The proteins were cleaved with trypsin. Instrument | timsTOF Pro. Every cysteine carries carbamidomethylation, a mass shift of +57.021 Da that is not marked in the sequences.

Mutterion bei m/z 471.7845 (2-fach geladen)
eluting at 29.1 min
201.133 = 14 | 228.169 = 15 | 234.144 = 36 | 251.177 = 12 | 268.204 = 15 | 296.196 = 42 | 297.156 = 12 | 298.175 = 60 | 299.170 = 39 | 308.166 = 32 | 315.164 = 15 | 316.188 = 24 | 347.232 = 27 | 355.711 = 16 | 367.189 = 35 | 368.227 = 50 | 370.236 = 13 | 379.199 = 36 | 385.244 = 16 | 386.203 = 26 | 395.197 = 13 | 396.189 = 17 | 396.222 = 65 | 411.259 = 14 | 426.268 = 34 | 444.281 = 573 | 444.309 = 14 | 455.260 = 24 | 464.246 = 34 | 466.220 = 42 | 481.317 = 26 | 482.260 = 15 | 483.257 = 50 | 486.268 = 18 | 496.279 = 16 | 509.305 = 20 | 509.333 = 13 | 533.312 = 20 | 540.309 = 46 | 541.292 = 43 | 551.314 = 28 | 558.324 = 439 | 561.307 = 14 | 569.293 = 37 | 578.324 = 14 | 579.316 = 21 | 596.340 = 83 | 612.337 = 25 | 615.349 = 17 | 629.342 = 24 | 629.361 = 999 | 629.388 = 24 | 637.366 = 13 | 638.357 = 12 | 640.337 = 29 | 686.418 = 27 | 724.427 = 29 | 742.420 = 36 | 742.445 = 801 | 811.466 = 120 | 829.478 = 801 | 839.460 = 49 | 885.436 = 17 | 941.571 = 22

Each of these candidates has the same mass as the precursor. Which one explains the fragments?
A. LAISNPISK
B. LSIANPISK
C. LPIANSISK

B fits best.

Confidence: very high
Ions assigned:
234.144	y2
296.196	b3-H2O
298.175	int PIS
299.170	int IAN
347.232	y3
385.244	b4
386.203	int SIAN
396.222	int IANP
426.268	y4-H2O
444.281	y4
482.260	b5-NH3
540.309	y5-H2O
558.324	y5
578.324	b6-H2O
579.316	b6-NH3
596.340	b6
612.337	y6-NH3
629.361	y6
742.445	y7
811.466	y8-H2O
829.478	y8